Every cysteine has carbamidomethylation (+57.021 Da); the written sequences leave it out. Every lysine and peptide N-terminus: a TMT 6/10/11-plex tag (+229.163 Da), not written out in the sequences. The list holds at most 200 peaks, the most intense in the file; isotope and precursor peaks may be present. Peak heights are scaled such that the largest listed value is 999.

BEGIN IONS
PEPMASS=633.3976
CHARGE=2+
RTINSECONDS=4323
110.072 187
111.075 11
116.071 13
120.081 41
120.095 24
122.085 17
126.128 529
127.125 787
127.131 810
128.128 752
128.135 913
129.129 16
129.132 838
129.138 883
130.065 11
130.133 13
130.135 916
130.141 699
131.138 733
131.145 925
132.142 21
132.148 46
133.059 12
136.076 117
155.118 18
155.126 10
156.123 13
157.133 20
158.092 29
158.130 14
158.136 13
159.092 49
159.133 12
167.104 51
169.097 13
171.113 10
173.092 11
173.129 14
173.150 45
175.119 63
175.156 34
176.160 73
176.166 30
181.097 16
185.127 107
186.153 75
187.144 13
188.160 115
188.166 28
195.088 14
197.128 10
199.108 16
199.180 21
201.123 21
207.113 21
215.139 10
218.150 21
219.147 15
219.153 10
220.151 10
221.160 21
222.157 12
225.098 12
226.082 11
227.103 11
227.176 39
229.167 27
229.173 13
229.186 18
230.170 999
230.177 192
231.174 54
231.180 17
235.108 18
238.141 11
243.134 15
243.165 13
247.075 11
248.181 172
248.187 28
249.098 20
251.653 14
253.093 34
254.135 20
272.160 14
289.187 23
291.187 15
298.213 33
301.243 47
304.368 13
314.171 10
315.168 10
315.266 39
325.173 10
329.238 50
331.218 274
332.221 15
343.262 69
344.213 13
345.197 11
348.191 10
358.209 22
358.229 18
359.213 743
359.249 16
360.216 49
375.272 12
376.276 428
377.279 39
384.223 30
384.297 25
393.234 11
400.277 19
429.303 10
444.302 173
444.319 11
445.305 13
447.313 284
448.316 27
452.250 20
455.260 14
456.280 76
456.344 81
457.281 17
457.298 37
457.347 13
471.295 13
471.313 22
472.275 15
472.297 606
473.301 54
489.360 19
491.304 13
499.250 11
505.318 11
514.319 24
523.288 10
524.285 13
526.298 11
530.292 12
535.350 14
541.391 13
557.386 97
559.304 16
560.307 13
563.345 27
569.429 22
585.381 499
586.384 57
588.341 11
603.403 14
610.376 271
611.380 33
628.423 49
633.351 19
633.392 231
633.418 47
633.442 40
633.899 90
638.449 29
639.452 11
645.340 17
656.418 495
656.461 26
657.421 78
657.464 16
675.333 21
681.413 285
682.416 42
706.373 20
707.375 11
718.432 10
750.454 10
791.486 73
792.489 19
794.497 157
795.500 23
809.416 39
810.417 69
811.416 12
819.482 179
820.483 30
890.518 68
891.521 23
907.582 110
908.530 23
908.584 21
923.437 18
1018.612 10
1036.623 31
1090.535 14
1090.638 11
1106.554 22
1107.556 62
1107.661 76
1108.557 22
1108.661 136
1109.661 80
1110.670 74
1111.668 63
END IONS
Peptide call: ELLAYAK
Match confidence: confident
Chemical formula: C54[13C]8H102N10[15N]2O15 | Theoretical neutral mass: 1264.7797 Da | Mass error: +0.8 ppm | Matched intensity: 79% | Bond coverage: 6 of 6 | Organism: Homo sapiens | Order taken from the database: none
Peak assignments:
376.276,y1
447.313,y2
610.376,y3
681.413,y4
794.497,y5
907.582,y6
359.213,b1
472.297,b2
585.381,b3
656.418,b4
819.482,b5
890.518,b6
359.249,y1-NH3
429.303,y2-H2O
331.218,a1
444.302,a2
557.386,a3
628.423,a4
791.486,a5
157.133,int(LA-CO)
185.127,int(LA)
199.180,int(LL-CO)
207.113,int(AY-CO)
227.176,int(LL)
235.108,int(AY)
298.213,int(LLA)
348.191,int(LAY)
136.076,imm Y
230.170,cleaved tag
126.128,tag reporter
127.125,tag reporter
127.131,tag reporter
128.128,tag reporter
128.135,tag reporter
129.129,tag reporter
129.132,tag reporter
129.138,tag reporter
130.133,tag reporter
130.135,tag reporter
130.141,tag reporter
131.138,tag reporter
131.145,tag reporter
132.142,tag reporter M+1
132.148,tag reporter M+1
231.174,cleaved tag M+1
332.221,a1 M+1
360.216,b1 M+1
377.279,y1 M+1
445.305,a2 M+1
448.316,y2 M+1
473.301,b2 M+1
586.384,b3 M+1
611.380,y3 M+1
657.421,b4 M+1
682.416,y4 M+1
792.489,a5 M+1
795.500,y5 M+1
820.483,b5 M+1
891.521,b6 M+1
908.584,y6 M+1

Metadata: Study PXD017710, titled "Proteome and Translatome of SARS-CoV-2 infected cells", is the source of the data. Organism: Homo sapiens. Conditions of this sample: run type: fraction series; material: cells; fraction: 5. Peptides were generated by digestion with trypsin. Which instrument and fragmentation? Q Exactive HF and HCD.